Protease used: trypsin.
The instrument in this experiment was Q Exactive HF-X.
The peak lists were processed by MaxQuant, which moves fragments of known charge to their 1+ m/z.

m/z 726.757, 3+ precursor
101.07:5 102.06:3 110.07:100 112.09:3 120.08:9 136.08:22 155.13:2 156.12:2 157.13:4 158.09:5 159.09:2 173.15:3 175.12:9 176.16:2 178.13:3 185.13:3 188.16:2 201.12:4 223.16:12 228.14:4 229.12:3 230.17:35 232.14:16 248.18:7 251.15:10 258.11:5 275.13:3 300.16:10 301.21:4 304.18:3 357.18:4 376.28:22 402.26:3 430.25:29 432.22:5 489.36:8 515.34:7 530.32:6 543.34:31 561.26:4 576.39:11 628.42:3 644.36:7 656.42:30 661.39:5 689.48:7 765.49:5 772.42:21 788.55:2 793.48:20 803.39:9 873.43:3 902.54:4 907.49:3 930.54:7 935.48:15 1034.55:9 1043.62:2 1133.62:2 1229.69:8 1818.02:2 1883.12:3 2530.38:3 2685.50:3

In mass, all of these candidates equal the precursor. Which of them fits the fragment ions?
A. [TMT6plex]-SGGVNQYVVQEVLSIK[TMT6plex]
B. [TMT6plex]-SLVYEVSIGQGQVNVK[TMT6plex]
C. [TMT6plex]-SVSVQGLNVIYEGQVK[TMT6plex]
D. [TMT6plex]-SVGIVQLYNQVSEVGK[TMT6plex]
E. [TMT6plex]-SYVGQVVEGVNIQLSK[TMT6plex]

Best fit: A
Matched b and y ions stand at 11 for A, 1 for B, 1 for C, 1 for D and 2 for E.

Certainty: 99%
Peak annotations: 101.07 = imm Q; 102.06 = imm E; 136.08 = imm Y; 230.17 = tag ion; 357.18 = internal VQE; 376.28 = y1; 489.36 = y2; 530.32 = b4; 576.39 = y3; 644.36 = b5; 689.48 = y4; 772.42 = b6; 788.55 = y5; 907.49 = a7; 935.48 = b7; 1034.55 = b8; 1133.62 = b9